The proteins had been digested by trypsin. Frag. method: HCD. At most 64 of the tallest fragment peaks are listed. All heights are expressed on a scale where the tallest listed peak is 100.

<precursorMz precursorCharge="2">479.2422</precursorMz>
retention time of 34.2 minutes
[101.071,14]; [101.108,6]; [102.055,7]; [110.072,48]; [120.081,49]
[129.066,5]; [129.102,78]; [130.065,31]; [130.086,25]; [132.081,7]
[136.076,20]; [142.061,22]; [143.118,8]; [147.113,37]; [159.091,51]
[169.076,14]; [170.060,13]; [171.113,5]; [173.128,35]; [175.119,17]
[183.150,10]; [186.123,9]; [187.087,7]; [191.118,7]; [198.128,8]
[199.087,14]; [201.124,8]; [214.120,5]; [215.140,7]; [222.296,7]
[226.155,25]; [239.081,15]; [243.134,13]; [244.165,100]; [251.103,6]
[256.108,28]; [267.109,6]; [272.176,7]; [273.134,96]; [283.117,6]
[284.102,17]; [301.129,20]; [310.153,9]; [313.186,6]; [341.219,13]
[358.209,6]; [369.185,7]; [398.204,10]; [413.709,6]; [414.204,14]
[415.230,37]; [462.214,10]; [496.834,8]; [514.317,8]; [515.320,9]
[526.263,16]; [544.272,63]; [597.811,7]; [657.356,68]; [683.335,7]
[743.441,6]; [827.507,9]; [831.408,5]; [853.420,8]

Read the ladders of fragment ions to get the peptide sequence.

With a charge of 2+, the precursor at m/z 479.2422 amounts to 956.470 Da as a neutral molecule.

Here is the y series, read from the C-terminus and starting from water plus a proton (19.018):
y1 147.113: +128.095 = K
y2 244.165: +97.052 = P
y3 358.209: +114.044 = N
y4 415.230: +57.021 = G
y5 544.272: +129.042 = E
y6 657.356: +113.084 = L/I
Delta (MH+ - last y): 300.12 = possibly H + Y, or N + W

Result: [300.12 Da]LEGNPK, incomplete where a mass is shown. L stands for leucine or isoleucine, which have the same mass.

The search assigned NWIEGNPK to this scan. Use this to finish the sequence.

300.12: NW, 300.122 by calculation
Its calculated mass is 956.472 Da, and the precursor gives 956.470.

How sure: very high
Peaks accounted for: 244.17 y2, 273.13 a2, 129.10 y1-H2O, 657.36 y6, 544.27 y5, 159.09 imm. W, 415.23 y4, 147.11 y1, 226.16 y2-H2O, 130.09 y1-NH3, 301.13 b2, 284.10 b2-NH3, 526.26 y5-H2O, 243.13 int. IE, 398.20 y4-NH3, 215.14 int. IE-CO, 102.06 imm. E, 283.12 b2-H2O, 101.11 imm. K, 413.71 y7-NH3^2+, 358.21 y3